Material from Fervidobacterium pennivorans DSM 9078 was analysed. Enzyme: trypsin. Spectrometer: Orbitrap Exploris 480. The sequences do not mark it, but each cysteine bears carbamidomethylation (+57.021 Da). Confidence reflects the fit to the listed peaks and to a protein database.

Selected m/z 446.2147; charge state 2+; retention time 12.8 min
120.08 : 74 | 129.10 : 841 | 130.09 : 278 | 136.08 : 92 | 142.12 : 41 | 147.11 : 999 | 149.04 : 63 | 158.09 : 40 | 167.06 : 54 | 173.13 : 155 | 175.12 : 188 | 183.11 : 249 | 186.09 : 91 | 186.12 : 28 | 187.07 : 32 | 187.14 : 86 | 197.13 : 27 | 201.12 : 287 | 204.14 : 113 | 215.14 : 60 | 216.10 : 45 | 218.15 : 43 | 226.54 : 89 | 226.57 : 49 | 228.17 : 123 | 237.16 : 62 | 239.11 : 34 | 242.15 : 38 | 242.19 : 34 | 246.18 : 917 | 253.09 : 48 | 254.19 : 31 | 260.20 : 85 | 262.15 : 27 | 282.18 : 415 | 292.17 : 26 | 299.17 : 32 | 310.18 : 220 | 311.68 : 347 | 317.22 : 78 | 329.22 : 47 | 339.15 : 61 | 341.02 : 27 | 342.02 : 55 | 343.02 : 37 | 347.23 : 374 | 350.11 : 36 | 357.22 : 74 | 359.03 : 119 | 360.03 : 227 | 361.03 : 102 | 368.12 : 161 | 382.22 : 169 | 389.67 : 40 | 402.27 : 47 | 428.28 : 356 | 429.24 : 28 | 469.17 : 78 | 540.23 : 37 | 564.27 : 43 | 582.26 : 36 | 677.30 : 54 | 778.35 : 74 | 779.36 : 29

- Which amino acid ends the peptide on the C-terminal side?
  K, that is, lysine.

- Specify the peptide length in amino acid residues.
  Its length is 7 residues.

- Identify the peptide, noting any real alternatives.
  LTHDDYK (prob. 99%)

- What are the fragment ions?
  y1-H2O	129.10
y1-NH3	130.09
Y immonium	136.08
y1	147.11
a2	187.14
b2-H2O	197.13
b2	215.14
y2-H2O	292.17
y2	310.18
y5 2+	339.15
internal HDD	368.12
y6 2+	389.67
internal THDD	469.17
y4	540.23
b5	582.26
y5	677.30
y6	778.35

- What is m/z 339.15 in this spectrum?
  Identity of m/z 339.15: y5 2+ - the last 5 residues (HDDYK), charge 2+.